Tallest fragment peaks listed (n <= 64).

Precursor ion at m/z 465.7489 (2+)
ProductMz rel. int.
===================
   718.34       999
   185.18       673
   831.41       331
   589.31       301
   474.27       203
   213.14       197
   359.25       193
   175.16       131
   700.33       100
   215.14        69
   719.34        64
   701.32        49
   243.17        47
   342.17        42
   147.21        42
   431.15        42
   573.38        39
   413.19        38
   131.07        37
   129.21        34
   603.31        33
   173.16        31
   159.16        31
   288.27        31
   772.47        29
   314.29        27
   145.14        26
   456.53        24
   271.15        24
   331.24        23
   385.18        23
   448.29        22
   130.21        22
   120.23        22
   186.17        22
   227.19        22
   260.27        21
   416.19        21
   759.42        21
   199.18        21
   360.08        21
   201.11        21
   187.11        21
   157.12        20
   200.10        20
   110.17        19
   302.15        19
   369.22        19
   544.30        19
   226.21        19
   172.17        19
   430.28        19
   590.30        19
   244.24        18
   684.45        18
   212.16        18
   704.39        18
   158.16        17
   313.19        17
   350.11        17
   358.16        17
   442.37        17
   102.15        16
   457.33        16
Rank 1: LVEDQQAK [good, 95%]
Elemental formula: C39H67N11O15; Error: +1.5 ppm; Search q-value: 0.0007; Measured neutral mass: 929.483 Da; Order not shown by the fragments: L1-V2, Q5-A7
Interpreted peaks: [(147.21, "y1"), (474.27, "y4"), (589.31, "y5"), (718.34, "y6"), (213.14, "b2"), (342.17, "b3"), (201.11, "y2-NH3"), (700.33, "y6-H2O"), (185.18, "a2"), (314.29, "a3"), (590.30, "y5+i"), (719.34, "y6+i")]

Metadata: Digested with trypsin. Measurements were performed with Orbitrap Fusion Lumos as the instrument. Fragment tolerance: 0.5 m/z.